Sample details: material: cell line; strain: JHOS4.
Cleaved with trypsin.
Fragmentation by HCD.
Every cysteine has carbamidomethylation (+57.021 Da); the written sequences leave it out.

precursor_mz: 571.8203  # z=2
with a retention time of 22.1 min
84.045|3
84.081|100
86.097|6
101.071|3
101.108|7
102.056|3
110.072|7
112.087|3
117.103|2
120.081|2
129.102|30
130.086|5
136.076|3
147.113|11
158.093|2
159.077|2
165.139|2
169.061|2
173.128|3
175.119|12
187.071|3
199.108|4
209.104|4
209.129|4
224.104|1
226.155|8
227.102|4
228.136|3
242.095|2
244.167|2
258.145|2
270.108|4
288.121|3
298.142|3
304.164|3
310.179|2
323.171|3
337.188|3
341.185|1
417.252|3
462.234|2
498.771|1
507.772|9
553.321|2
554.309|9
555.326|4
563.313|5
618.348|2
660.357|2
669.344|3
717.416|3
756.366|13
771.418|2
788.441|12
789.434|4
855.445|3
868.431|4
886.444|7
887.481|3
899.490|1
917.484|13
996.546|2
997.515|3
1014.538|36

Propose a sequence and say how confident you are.
KPEAVRWEK [99%]

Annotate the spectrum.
[(147.113, "y1"), (462.234, "y3"), (788.441, "y6"), (917.484, "y7"), (1014.538, "y8"), (507.772, "y8(2+)"), (226.155, "b2"), (498.771, "b8(2+)"), (129.102, "y1-H2O"), (130.086, "y1-NH3"), (258.145, "y2-H2O"), (771.418, "y6-NH3"), (997.515, "y8-NH3"), (209.129, "b2-NH3"), (337.188, "b3-H2O"), (101.108, "a1"), (298.142, "int. PEA"), (84.045, "immonium E-H2O"), (84.081, "immonium K-NH3"), (102.056, "immonium E"), (112.087, "immonium R-NH3")]

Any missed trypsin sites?
1 missed, following R6.